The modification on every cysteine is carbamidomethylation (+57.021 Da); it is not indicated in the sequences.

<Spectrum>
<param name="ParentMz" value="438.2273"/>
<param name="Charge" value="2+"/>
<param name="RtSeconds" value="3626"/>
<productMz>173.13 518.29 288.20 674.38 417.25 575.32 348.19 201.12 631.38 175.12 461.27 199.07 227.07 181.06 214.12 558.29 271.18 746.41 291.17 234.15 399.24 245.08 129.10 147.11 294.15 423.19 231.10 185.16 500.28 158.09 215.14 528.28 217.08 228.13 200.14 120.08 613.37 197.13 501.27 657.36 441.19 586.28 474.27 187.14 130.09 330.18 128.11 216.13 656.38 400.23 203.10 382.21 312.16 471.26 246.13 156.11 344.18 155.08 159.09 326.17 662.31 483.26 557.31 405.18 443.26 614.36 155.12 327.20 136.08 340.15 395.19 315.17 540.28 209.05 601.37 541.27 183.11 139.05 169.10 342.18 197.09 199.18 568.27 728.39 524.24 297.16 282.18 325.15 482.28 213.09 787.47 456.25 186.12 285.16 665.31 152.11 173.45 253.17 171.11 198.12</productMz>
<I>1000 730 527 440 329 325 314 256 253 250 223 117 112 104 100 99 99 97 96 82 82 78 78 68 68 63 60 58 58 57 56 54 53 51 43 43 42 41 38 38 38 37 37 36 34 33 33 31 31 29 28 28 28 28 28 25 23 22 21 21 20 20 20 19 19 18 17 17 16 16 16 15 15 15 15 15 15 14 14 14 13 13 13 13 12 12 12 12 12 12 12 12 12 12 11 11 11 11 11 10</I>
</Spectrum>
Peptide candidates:
1) EDLTEIR | confident, 99%
PTMs: none; Elemental formula: C36H62N10O15; Theoretical neutral mass: 874.4396 Da; Error: +0.5 ppm; Share of listed intensity explained: 37%; Bonds covered: 6 of 6; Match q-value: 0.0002; Observed mass: 874.440 Da
Peaks accounted for: y1-NH3 = 158.09 | y1 = 175.12 | a2 = 217.08 | b2-H2O = 227.07 | b2 = 245.08 | y2-NH3 = 271.18 | y2 = 288.20 | internal LTE-H2O = 326.17 | b3-H2O = 340.15 | internal LTE = 344.18 | y3-H2O = 399.24 | y3 = 417.25 | b4-H2O = 441.19 | y4-H2O = 500.28 | y4-NH3 = 501.27 | y4 = 518.29 | y5-H2O = 613.37 | y5 = 631.38 | y6-H2O = 728.39 | y6 = 746.41

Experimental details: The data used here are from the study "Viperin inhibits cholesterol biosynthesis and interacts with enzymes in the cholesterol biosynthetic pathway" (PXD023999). Organism(s): Homo sapiens. Recorded for this sample: strain: HEK293T; material: cells; genotype: 3x-FLAG-viperin overexpression; treatment: anti-FLAG pull-down; extract: anti-FLAG immunoprecipitation. enzyme=trypsin. For these measurements the instrument was Orbitrap Fusion and fragmentation was done by HCD.